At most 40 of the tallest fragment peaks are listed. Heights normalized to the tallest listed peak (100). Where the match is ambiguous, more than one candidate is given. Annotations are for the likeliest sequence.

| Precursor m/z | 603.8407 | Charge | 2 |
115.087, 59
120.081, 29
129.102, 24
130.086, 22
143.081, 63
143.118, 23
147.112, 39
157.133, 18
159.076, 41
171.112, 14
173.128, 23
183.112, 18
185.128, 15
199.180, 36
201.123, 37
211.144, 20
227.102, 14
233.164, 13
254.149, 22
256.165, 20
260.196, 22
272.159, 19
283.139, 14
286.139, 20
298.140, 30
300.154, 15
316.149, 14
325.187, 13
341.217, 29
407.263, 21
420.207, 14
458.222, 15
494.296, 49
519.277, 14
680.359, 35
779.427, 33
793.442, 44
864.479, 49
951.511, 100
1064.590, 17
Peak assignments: y1 = 147.112, y2 = 260.196, y3 = 407.263, y4 = 494.296, y5 = 680.359, y6 = 793.442, y7 = 864.479, y8 = 951.511, y9 = 1064.590, b2 = 143.081, b3 = 256.165, y1-18 = 129.102, y1-17 = 130.086, b4-18 = 325.187, a2 = 115.087, int(AL-28) = 157.133, int(SA) = 159.076, int(LS-28) = 173.128, int(LS-18) = 183.112, int(AL) = 185.128, int(LS) = 201.123, int(ALS-18) = 254.149, int(ALS) = 272.159, int(LE(+57.02)) = 300.154, int(SALE(+57.02)) = 458.222, imm F = 120.081
Candidate: AALSALE(+57.02)SFLK (0.90)
Monoisotopic mass: 1205.6656 Da
Precursor error: +1.0 ppm
Backbone bonds with an ion: 9 of 10
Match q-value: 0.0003
Protein: DNA-dependent protein kinase catalytic subunit (PRKDC, P78527)
Protein positions: 311-321
Protein's organism: Homo sapiens
Observed mass: 1205.667 Da

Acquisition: The sample was taken from Homo sapiens. The sample: strain: HEK293T; material: nuclear extract pull-down; extract: mononucleosome pull-down, in-gel digest; bait: H2AK119ub1 mononucleosome and unmodified H2A mononucleosome mixed. The digest was prepared with trypsin. The fragmentation method was HCD, and the measurements were made on Q Exactive.